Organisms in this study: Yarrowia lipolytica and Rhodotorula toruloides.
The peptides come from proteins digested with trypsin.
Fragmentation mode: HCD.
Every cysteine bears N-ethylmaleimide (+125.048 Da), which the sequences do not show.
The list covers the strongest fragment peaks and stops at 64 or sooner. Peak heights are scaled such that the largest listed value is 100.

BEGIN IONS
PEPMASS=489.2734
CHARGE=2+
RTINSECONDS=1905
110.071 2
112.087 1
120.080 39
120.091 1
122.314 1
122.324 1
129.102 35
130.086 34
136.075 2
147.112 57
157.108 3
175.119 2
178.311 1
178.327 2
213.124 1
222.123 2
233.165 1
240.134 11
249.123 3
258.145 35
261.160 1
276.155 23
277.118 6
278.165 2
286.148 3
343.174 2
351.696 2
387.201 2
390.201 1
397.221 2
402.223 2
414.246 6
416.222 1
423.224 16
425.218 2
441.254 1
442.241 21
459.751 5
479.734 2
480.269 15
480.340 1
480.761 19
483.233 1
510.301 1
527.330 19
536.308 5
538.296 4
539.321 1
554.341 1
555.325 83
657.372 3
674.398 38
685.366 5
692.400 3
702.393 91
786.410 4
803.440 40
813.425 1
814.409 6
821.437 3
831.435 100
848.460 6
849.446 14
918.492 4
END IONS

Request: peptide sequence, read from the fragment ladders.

The precursor, m/z 489.2734 with charge state 2+, has neutral mass 976.532 Da.

y series | from C-terminus | start H2O + H+ (19.018):
y1 147.112: +128.094 = K
y2 276.155: +129.043 = E
y3 423.224: +147.069 = F
y4 536.308: +113.084 = L/I
y ion 692.400: +156.092 = perhaps R, or G + V (order unknown)
y ion 821.437: +129.037 = E
From the final y ion to the full peptide (MH+): 156.10 = R

Starting from a proton (1.007), the b series reads from the N-terminus:
b2 286.148: +285.141 = perhaps E + R, or V + W (order unknown)
b3 343.174: +57.026 = G
b4 442.241: +99.067 = V
b5 555.325: +113.084 = L/I
b6 702.393: +147.068 = F
b7 831.435: +129.042 = E
End of the b ladder to MH+ - H2O: 128.09 = K

The spectrum matches REGVLFEK, whose calculated mass is 976.534 Da. These steps cannot tell L from I.

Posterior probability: 99%
Peak identities: 112.087 = Imm-R-NH3 | 120.080 = Imm-F | 129.102 = y(1)-H2O | 130.086 = y(1)-NH3 | 147.112 = y(1) | 233.165 = internal LF-CO | 249.123 = internal FE-CO | 258.145 = y(2)-H2O | 261.160 = internal LF | 276.155 = y(2) | 277.118 = internal FE | 278.165 = b(5)²⁺ | 286.148 = b(2) | 343.174 = b(3) | 351.696 = b(6)²⁺ | 390.201 = internal LFE | 402.223 = y(7)-H2O²⁺ | 414.246 = a(4) | 416.222 = b(7)²⁺ | 423.224 = y(3) | 425.218 = b(4)-NH3 | 442.241 = b(4) | 480.269 = prec-H2O²⁺ | 480.761 = prec-NH3²⁺ | 527.330 = a(5) | 536.308 = y(4) | 538.296 = b(5)-NH3 | 555.325 = b(5) | 674.398 = a(6) | 685.366 = b(6)-NH3 | 692.400 = y(6) | 702.393 = b(6) | 803.440 = y(7)-H2O | 813.425 = b(7)-H2O | 814.409 = b(7)-NH3 | 821.437 = y(7) | 831.435 = b(7)